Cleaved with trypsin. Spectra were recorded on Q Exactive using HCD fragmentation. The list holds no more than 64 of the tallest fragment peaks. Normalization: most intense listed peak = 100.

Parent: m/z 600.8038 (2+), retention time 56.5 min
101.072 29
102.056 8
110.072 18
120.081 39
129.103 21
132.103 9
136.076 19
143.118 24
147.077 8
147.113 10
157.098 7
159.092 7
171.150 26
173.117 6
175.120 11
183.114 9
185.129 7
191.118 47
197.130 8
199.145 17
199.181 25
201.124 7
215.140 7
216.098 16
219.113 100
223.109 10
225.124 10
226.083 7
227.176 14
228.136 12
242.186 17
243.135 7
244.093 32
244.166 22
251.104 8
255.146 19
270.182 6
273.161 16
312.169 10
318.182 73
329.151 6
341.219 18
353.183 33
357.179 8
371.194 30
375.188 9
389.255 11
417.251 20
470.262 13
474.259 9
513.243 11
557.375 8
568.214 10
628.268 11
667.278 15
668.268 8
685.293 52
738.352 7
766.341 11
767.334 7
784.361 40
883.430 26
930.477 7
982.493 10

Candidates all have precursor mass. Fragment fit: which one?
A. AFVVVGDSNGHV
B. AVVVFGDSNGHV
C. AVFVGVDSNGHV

A = AFVVVGDSNGHV.

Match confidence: very high, 99%
Fragment annotation:
110.072  imm(H)
120.081  imm(F)
129.103  int. VG-CO
157.098  int. VG
171.150  int. VV-CO
191.118  a2
199.145  int. VV
219.113  b2
255.146  y2
312.169  y3
318.182  b3
371.194  int. VVGD
389.255  a4
417.251  b4
513.243  y5
628.268  y6
667.278  y7-H2O
668.268  y7-NH3
685.293  y7
767.334  y8-NH3
784.361  y8
883.430  y9
982.493  y10